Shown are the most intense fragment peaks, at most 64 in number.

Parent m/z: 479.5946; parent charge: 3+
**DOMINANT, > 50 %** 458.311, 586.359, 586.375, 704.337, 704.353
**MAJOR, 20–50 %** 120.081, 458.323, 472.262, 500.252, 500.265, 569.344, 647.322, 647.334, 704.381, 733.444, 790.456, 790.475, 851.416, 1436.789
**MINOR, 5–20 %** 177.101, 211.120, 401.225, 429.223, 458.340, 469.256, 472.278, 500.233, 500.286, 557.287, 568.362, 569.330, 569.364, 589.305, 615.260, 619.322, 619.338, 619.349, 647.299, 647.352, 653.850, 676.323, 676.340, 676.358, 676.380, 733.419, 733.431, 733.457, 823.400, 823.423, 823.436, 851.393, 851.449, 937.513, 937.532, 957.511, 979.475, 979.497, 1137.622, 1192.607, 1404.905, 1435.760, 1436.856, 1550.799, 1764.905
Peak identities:
m/z 120.081: imm(F)
m/z 211.120: b2-NH3
m/z 401.225: a4
m/z 429.223: b4
m/z 458.311: y4
m/z 472.262: a5
m/z 500.252: b5
m/z 569.344: y5-NH3
m/z 586.375: y5
m/z 647.322: b6
m/z 676.358: a7
m/z 704.353: b7
m/z 733.431: y6
m/z 790.456: y7
m/z 823.423: a8
m/z 851.416: b8
m/z 937.532: y8
m/z 979.475: b9
m/z 1192.607: b11
m/z 1436.789: p
Possible identities: {"ARNSAFGFQGRLL": 0.99}
Elemental formula: C64H101N21O17
Share of listed intensity explained: 48%
Backbone bonds with an ion: 7 of 12
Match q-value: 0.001
Observed mass: 1435.762 Da
Stretches of unproven order: A1-S4, G10-R11

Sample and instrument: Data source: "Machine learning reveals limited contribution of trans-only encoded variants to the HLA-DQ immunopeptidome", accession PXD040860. The specimen is from Homo sapiens. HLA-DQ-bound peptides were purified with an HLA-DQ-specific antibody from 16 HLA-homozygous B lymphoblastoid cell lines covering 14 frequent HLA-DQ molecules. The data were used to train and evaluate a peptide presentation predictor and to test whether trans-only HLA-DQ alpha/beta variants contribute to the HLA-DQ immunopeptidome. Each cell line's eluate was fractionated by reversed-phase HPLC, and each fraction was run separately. Recorded for this sample: run type: fraction series; strain: IHW09072; material: HLA-homozygous B lymphoblastoid cells; medium: RPMI with 15% fetal bovine serum and sodium pyruvate; extract: HLA-DQ-bound peptides (SPVL3 antibody affinity eluate); fraction: RP-HPLC fraction 22. The experiment did not involve protease digestion of the sample. Run on TripleTOF 5600.